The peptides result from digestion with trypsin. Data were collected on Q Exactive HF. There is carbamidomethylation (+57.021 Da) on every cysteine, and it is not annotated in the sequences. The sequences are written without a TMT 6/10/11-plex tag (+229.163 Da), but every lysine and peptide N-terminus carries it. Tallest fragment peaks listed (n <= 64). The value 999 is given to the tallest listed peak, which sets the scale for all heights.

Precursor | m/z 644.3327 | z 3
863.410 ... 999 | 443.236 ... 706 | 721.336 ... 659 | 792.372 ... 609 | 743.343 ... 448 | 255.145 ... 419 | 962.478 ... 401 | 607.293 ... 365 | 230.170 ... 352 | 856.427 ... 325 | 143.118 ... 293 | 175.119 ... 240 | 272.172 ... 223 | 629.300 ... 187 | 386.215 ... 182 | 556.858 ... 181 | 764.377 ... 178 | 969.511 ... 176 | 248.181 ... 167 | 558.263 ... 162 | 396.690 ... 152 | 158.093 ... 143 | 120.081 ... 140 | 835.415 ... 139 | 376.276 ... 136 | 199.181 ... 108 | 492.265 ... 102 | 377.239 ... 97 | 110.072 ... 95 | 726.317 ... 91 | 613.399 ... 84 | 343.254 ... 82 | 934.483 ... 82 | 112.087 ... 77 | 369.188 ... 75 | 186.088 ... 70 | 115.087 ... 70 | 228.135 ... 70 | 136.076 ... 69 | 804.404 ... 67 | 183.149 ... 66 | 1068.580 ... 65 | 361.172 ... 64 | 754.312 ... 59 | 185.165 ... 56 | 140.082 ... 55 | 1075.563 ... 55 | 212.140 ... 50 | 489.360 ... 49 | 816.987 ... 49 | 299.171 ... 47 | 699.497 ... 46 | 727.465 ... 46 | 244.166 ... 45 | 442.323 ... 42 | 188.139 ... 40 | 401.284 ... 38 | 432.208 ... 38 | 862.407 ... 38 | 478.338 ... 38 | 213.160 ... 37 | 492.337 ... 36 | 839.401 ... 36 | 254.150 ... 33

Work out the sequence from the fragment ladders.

Precursor at m/z 644.3327 and 3+, hence neutral mass 1929.976 Da.

y ladder from the C-terminus, baseline water + proton = 19.018:
y1 175.119: +156.101 = R
y2 272.172: +97.053 = P
y3 386.215: +114.043 = N
y4 443.236: +57.021 = G
y5 558.263: +115.027 = D
y6 629.300: +71.037 = A
y7 743.343: +114.043 = N
y8 856.427: +113.084 = L/I
y9 969.511: +113.084 = L/I
y10 1068.580: +99.069 = V
From the final y ion to the full peptide (MH+): 862.40 = a stretch of undetermined residues

Starting from a proton (1.007), the b series reads from the N-terminus:
b1 377.239: +376.232 = F with the terminal +229.16
b2 492.265: +115.026 = D
b3 607.293: +115.028 = D
b4 721.336: +114.043 = N
b5 792.372: +71.036 = A
b6 863.410: +71.038 = A
b7 962.478: +99.068 = V
b8 1075.563: +113.085 = L/I

The spectrum matches FDDNAAVIINADGNPR, whose calculated mass is 1929.975 Da. Telling L from I takes more than these masses.

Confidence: confident, 99%
Assigned peaks:
112.09,R-NH3 immonium
120.08,F immonium
158.09,y1-NH3
175.12,y1
185.17,internal VI-CO
186.09,internal NA
213.16,internal VI
228.14,internal IN
230.17,whole tag
255.15,y2-NH3
272.17,y2
299.17,internal INA
369.19,y3-NH3
377.24,b1
386.22,y3
443.24,y4
492.27,b2
558.26,y5
607.29,b3
629.30,y6
721.34,b4
726.32,y7-NH3
743.34,y7
764.38,a5
792.37,b5
835.42,a6
839.40,y8-NH3
856.43,y8
863.41,b6
934.48,a7
962.48,b7
969.51,y9
1068.58,y10
1075.56,b8